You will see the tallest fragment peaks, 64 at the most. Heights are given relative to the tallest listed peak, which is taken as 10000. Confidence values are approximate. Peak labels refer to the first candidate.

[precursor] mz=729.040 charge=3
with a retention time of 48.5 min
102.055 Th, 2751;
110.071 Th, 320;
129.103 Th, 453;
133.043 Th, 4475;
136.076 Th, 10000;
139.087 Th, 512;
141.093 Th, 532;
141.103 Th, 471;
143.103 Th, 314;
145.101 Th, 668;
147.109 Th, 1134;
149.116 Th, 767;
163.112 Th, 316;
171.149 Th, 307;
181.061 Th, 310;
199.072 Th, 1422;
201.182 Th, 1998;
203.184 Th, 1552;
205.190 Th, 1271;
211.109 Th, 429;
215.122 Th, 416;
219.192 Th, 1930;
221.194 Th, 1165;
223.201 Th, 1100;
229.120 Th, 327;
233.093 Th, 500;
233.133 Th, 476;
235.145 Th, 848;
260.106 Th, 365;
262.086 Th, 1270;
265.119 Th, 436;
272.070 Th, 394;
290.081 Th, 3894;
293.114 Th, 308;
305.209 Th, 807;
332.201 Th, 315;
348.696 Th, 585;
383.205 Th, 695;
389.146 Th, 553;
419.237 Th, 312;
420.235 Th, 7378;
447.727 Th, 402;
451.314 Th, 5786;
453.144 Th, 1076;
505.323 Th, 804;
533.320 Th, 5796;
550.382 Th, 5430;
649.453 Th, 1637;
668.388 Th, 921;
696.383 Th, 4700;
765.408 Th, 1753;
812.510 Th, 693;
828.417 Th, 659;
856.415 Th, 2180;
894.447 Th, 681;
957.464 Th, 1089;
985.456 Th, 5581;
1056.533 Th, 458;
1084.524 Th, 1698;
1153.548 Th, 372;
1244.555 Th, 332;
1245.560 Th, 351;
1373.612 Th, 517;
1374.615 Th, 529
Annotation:
102.055 imm(E)
133.043 imm(C(cam))
136.076 imm(Y)
260.106 int VC[Carbamidomethyl]
262.086 int C[Carbamidomethyl]E-CO
265.119 int EY-CO
272.070 int C[Carbamidomethyl]E-H2O
290.081 int C[Carbamidomethyl]E
293.114 int EY
305.209 intact tag
389.146 int C[Carbamidomethyl]EV
420.235 b1
451.314 y1
453.144 int YC[Carbamidomethyl]E
505.323 a2
533.320 b2
550.382 y2
649.453 y3
668.388 a3
696.383 b3
812.510 y4
828.417 a4
856.415 b4
957.464 a5
985.456 b5
1056.533 a6
1084.524 b6
1244.555 b7
1245.560 b7 iso1
Best match: [iTRAQ8plex]-DIYC[Carbamidomethyl]EVC[Carbamidomethyl]EYVVK[iTRAQ8plex] - 0.99
Modified residues: an iTRAQ 8-plex tag on the N-terminus, carbamidomethylation on C4, carbamidomethylation on C7 and an iTRAQ 8-plex tag on K12
Molecular formula: C83[13C]14H153N21[15N]2O29S2
Monoisotopic mass: 2184.1056 Da
Intensity explained: 74%
Bonds covered: 11 of 11

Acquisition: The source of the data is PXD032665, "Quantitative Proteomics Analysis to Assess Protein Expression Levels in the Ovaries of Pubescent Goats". This sample is of Capra hircus origin. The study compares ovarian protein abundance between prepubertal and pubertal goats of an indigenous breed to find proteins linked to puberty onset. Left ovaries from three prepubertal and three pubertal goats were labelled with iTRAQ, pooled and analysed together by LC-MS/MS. Conditions of this sample: strain: Anhui white goat; material: ovary; itraq mix: prepubertal and pubertal ovaries. Enzymatic digestion was performed using trypsin. Source instrument: Q Exactive HF.